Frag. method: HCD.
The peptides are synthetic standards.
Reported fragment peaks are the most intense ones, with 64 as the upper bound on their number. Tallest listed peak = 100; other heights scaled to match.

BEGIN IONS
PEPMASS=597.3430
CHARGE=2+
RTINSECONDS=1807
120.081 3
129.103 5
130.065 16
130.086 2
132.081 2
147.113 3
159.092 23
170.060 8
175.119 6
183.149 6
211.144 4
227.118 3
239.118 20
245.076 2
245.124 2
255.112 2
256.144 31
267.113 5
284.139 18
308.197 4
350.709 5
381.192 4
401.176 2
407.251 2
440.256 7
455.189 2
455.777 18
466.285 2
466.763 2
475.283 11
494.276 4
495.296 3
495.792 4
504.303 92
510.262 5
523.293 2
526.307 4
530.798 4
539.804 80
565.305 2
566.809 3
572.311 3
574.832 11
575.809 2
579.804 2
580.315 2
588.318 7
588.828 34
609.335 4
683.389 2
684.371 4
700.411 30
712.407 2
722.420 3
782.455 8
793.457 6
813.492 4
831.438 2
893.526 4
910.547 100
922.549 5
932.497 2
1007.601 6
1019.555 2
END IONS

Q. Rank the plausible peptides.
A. WPPLPTRQAK
How sure: high, 99%

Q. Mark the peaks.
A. y1 (147.113), y6 (700.411), y6++ (350.709), y7 (813.492), y7++ (407.251), y8 (910.547), y8++ (455.777), y9 (1007.601), y9++ (504.303), b2 (284.139), b3 (381.192), b4 (494.276), y1-H2O (129.103), y1-NH3 (130.086), y6-NH3 (683.389), y8-NH3 (893.526), y9-H2O++ (495.296), y9-NH3++ (495.792), a2 (256.144), a4 (466.285), prec-NH3++ (588.828), internal PL-CO (183.149), internal PL (211.144), internal PPL (308.197), imm W (159.092)
Probable second peptide in the scan: DERALVFTSR [z=2] - y1 (175.119), b2 (245.076), b3 (401.176), y5 (609.335), b6 (684.371), y6 (722.420), y7 (793.457), b7 (831.438)